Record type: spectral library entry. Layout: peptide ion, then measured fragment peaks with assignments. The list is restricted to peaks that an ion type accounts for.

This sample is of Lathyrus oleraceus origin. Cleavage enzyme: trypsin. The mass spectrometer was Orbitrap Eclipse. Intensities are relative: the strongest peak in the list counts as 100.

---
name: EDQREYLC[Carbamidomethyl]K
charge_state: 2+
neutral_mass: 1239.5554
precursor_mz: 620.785
masses: [86.096,129.102,130.086,133.042,136.075,147.112,289.133,290.117,307.143,420.228,489.745,490.237,498.750,529.239,556.265,577.274,583.294,611.782,612.275,640.270,658.279,712.331,793.349,803.331,821.342,906.431,916.414,934.425,1066.460,1094.455]
heights: [6,35,22,22,13,33,15,11,77,10,12,14,100,6,14,7,8,51,9,10,17,6,11,12,44,37,17,78,9,19]
assignment: ["L/I immonium","y1-H2O","y1-NH3","C(cam) immonium","Y immonium","y1","y2-H2O","y2-NH3","y2","y3","y7-H2O 2+","y7-NH3 2+","y7 2+","b4","y8 2+","int QREY","y4","precursor-H2O 2+","precursor-NH3 2+","b5-H2O","b5","y5","a6","b6-H2O","b6","a7","b7-H2O","b7","a8","b8"]
Confidence: confident, 99%